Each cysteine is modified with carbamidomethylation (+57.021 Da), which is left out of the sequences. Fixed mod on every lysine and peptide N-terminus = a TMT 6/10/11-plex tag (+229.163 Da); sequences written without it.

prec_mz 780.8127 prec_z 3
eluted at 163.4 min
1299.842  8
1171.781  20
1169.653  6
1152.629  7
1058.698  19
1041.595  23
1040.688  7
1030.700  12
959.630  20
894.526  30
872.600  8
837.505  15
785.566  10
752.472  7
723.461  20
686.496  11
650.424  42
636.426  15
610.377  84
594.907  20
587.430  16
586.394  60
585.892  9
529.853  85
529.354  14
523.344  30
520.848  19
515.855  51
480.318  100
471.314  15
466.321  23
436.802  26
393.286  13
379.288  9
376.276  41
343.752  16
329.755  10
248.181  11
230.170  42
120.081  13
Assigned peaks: 376.276 is y1 +K | 523.344 is y2 +F | 610.377 is y3 +S | 723.461 is y4 +I | 837.505 is y5 +N | 894.526 is y6 +G | 1041.595 is y7 +F | 1169.653 is y8 +Q | 587.430 is b1 +K | 686.496 is b2 +V | 343.752 is b2++ | 785.566 is b3 +V | 393.286 is b3++ | 872.600 is b4 +S | 436.802 is b4++ | 959.630 is b5 +S | 480.318 is b5++ | 1058.698 is b6 +V | 529.853 is b6++ | 1171.781 is b7 +L | 586.394 is b7++ | 1299.842 is b8 +Q | 650.424 is b8++ | 752.472 is b10++ +FG | 1152.629 is y8-NH3 | 471.314 is b5-H2O++ | 1040.688 is b6-H2O | 520.848 is b6-H2O++ | 1030.700 is a6 | 120.081 is immonium F | 230.170 is intact tag
ID: KVVSSVLQFGNISFK [0.99]
Elemental formula: C101[13C]12H185N22[15N]3O27
Theoretical neutral mass: 2339.4185 Da
Bond coverage: 14 of 14
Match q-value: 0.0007
From protein: Myosin-10 (MYH10, P35580)
Residues: 348-362
Specificity: one end was not made by the enzyme
Stretches of unproven order: none

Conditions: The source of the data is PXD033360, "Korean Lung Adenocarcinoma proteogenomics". In terms of species, the sample is from Homo sapiens. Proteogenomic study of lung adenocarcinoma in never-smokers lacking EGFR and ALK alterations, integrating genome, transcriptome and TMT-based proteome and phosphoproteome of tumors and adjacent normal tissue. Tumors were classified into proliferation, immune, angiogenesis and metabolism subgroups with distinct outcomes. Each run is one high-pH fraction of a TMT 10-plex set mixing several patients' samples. Sample details: material: lung tissue; clinical group: never-smoker lung adenocarcinoma without EGFR or ALK alteration; extract: tryptic peptides, high-pH reversed-phase fraction, global proteome; fraction: 19. For digestion, trypsin was used. The spectra come from Q Exactive, and fragmentation was by HCD.